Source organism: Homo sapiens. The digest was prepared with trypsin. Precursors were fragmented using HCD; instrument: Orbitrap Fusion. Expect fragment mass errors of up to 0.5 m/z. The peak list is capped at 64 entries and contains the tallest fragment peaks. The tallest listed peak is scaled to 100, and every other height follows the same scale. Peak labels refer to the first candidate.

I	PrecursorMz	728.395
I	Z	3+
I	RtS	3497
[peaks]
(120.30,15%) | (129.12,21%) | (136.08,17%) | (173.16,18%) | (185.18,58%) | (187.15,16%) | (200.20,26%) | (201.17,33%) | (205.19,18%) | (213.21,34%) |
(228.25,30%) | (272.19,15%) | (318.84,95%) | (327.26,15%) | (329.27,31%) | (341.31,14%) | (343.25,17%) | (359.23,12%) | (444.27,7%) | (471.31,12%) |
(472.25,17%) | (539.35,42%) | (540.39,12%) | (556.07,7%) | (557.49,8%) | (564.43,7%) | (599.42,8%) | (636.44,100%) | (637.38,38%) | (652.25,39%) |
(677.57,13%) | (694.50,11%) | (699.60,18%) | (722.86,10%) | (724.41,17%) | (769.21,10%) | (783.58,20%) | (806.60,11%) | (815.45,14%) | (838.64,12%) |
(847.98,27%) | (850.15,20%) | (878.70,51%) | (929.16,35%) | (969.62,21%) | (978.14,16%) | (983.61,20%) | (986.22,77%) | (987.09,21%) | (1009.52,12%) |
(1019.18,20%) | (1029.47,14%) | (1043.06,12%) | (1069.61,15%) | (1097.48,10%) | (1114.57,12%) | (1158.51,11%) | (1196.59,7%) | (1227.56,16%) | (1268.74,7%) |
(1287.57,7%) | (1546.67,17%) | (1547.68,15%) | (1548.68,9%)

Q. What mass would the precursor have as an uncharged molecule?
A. 2182.163 Da, found by subtracting 1.00728 from the m/z and multiplying the difference by 3.

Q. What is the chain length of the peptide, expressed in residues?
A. Peptide length = 21 residues.

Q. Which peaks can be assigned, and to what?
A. y3 +PAR = 343.25, y4 +K = 471.31, y5 +K = 599.42, y7 +AL = 783.58, y9 +AD = 969.62, y12 +EAV = 1268.74, y13^2+ +E = 699.60, y15^2+ +DV = 806.60, y16^2+ +S = 850.15, y17^2+ +G = 878.70, y18^2+ +T = 929.16, y19^2+ +N = 986.22, b2 +VL = 213.21, b3 +N = 327.26, y2-18 = 228.25, y6-18 = 694.50, b11-18 = 1097.48, b12-18 = 1196.59, b17-18^2+ = 847.98, a2 = 185.18

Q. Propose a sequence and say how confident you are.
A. VLNTGSDVEEAVADALKKPAR (confidence 0.99)

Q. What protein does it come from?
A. CLIP-associating protein 2 (CLASP2, O75122), residues 591 to 611.

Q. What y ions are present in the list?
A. y3, y4, y5, y7, y9, y12, y13, y15, y16, y17, y18 and y19.